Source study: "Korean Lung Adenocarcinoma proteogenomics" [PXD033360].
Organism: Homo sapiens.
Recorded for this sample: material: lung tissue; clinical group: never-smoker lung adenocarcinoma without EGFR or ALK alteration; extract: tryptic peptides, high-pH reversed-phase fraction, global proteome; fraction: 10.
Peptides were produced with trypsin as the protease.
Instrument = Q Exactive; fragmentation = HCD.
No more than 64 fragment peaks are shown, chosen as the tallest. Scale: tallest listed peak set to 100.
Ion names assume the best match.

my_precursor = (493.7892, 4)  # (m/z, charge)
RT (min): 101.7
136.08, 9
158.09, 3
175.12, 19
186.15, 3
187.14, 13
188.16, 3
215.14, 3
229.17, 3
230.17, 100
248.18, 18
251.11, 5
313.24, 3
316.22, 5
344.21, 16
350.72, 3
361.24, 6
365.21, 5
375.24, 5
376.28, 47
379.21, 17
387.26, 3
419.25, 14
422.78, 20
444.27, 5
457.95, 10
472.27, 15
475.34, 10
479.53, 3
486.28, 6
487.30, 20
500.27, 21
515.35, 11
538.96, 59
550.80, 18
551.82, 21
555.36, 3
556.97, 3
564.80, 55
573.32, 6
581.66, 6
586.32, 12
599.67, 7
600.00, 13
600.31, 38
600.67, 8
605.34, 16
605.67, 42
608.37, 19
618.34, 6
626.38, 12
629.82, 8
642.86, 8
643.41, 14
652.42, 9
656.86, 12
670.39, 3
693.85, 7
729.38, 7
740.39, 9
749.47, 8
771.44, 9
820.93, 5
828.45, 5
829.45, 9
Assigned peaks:
intact tag	230.17
a1	316.22
b1	344.21
y1	376.28
b4(2+)	379.21
y4(2+)	387.26
y5(2+)	422.78
a2	444.27
y9(3+)	457.95
b2	472.27
y6(2+)	487.30
b6(2+)	500.27
y2-17	515.35
y7(2+)	551.82
b7(2+)	564.80
a3	573.32
b8(2+)	600.31
y8(2+)	608.37
y3-17	643.41
b9(2+)	656.86
b4-17	740.39
Call: [TMT6plex]-NQERLEEALQRK[TMT6plex]
Conf.: 99%
Alternative assignments: n/a
PTMs: a TMT 6/10/11-plex tag on the N-terminus and a TMT 6/10/11-plex tag on K12
Chemical formula: C78[13C]8H148N24[15N]2O26
Precursor mass error: +0.5 ppm
Source protein: Laminin subunit alpha-5 (LAMA5, O15230)
Location: 2405-2416
Protein's organism: Homo sapiens
Precursor neutral mass: 1971.128 Da
Order not shown by the fragments: Q10-R11